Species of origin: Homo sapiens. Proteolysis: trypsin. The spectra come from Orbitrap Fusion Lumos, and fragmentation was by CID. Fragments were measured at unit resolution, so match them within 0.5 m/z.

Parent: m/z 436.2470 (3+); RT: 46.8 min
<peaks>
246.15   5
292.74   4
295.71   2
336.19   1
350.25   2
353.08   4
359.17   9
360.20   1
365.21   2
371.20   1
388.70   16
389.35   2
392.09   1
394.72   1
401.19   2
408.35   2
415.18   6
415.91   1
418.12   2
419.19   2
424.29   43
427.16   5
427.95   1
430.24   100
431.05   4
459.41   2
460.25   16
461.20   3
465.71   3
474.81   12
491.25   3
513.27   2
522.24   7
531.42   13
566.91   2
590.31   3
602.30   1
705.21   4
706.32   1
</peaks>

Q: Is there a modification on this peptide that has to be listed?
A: Yes, it bears a TMTpro tag on the N-terminus.

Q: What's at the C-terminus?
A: Arginine, R.

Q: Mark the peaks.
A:
m/z 246.15: y2
m/z 359.17: y3
m/z 460.25: y4
m/z 491.25: b2
m/z 590.31: b3
m/z 705.21: b4
m/z 388.70: b5++
m/z 424.29: b6++
m/z 474.81: b7++
m/z 513.27: y5-H2O
m/z 292.74: y6-H2O++
m/z 415.18: b6-H2O++
m/z 522.24: b8-H2O++
m/z 531.42: b8++ or y5
m/z 430.24: precursor-H2O+++
m/z 360.20: y3 isotope
m/z 461.20: y4 isotope
m/z 706.32: b4 isotope

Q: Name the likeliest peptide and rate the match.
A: (+304.21)-ADVDAATLAR
Match probability: 99%
Not ruled out: nothing close

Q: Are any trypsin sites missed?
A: None were missed.

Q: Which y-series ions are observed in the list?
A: y2, y3 and y4.

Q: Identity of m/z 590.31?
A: What appears at m/z 590.31 is b3, namely the first 3 residues (ADV), charge 1+.

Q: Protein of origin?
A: Desmin (DES, P17661), residues 213 to 222.